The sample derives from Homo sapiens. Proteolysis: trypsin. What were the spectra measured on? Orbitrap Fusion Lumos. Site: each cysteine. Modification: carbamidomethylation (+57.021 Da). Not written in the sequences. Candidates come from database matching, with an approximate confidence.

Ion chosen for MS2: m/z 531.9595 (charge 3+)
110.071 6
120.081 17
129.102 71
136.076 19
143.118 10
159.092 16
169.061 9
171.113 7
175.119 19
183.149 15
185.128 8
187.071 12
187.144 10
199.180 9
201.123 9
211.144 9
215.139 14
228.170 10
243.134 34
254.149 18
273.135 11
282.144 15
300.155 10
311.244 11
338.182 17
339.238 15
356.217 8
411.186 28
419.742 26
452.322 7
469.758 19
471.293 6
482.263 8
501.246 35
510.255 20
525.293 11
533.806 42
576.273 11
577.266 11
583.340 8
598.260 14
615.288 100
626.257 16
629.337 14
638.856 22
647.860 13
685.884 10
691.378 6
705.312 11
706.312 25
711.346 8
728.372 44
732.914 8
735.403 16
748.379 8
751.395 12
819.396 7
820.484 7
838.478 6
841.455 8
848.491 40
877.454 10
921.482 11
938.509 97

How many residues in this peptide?
13 residues in total.

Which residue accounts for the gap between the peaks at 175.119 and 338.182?
Taking the difference yields 163.063, in agreement with tyrosine (Y), residue mass 163.063.

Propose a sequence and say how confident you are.
EGLEVKPILNYYR [confident]

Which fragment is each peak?
136.076 [Imm-Y], 143.118 [GL-CO internal], 169.061 [b2-H2O], 171.113 [GL internal], 175.119 [y1], 183.149 [PI-CO internal], 187.071 [b2], 211.144 [PI internal], 215.139 [LE-CO internal], 228.170 [VK internal], 243.134 [LE internal], 282.144 [b3-H2O], 300.155 [b3], 338.182 [y2], 339.238 [KPI internal], 411.186 [b4-H2O], 452.322 [KPIL internal], 469.758 [y7(2+)], 501.246 [y3], 510.255 [b5-H2O], 525.293 [y8-NH3(2+)], 533.806 [y8(2+)], 583.340 [y9(2+)], 598.260 [y4-NH3], 615.288 [y4], 638.856 [y10-H2O(2+)], 647.860 [y10(2+)], 711.346 [y5-NH3], 728.372 [y5], 732.914 [y12(2+)], 735.403 [b7-H2O], 841.455 [y6], 848.491 [b8-H2O], 921.482 [y7-NH3], 938.509 [y7]

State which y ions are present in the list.
y1, y2, y3, y4, y5, y6, y7, y8, y9, y10 and y12.

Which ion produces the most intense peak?
The ion y4 gives the peak at m/z 615.288; it corresponds to the last 4 residues (NYYR), charge 1+.